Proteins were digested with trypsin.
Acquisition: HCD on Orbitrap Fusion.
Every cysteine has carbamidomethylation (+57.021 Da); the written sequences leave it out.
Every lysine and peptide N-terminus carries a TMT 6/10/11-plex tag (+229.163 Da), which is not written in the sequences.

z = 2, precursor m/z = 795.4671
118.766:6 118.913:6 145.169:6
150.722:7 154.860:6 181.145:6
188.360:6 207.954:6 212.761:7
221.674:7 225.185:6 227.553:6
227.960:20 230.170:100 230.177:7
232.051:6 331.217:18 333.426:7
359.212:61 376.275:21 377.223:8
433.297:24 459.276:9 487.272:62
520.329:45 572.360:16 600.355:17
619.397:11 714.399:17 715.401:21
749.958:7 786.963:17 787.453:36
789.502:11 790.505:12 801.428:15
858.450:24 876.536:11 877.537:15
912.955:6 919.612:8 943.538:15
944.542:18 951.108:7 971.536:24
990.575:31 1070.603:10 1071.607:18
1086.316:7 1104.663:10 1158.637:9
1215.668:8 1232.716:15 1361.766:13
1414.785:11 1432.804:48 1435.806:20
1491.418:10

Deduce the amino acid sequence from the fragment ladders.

Precursor m/z = 795.4671, charge = 2+, neutral mass = 1588.920 Da.

y fragments, read from the C-terminus, starting with one water and one proton (19.018):
y1 376.275: +357.257 = K(+229.16)
y2 433.297: +57.022 = G
y3 520.329: +87.032 = S
y4 619.397: +99.068 = V
y6 789.502: +170.105 = a mass that would fit A + V, or G + L/I
y7 876.536: +87.034 = S
y8 990.575: +114.039 = N
Remainder from the last y ion to MH+: 599.35 = residues left unassigned

We read the b series from the N-terminus, starting from a proton (1.007):
b1 359.212: +358.205 = E with the terminal +229.16
b2 487.272: +128.060 = Q
b3 600.355: +113.083 = L/I
b4 714.399: +114.044 = N
b5 801.428: +87.029 = S
b6 858.450: +57.022 = G
b7 971.536: +113.086 = L/I
b8 1070.603: +99.067 = V
From the last b ion to the whole peptide (MH+ - H2O): 501.31 = residues left unassigned

It matches EQINSGLVSGK, which is 1588.919 Da by calculation. The mass differences alone cannot distinguish L from I.

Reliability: 99%
Ions assigned: 230.170 is cleaved tag | 331.217 is a1 | 359.212 is b1 | 376.275 is y1 | 433.297 is y2 | 459.276 is a2 | 487.272 is b2 | 520.329 is y3 | 572.360 is a3 | 600.355 is b3 | 619.397 is y4 | 714.399 is b4 | 789.502 is y6 | 801.428 is b5 | 858.450 is b6 | 876.536 is y7 | 943.538 is a7 | 971.536 is b7 | 990.575 is y8 | 1070.603 is b8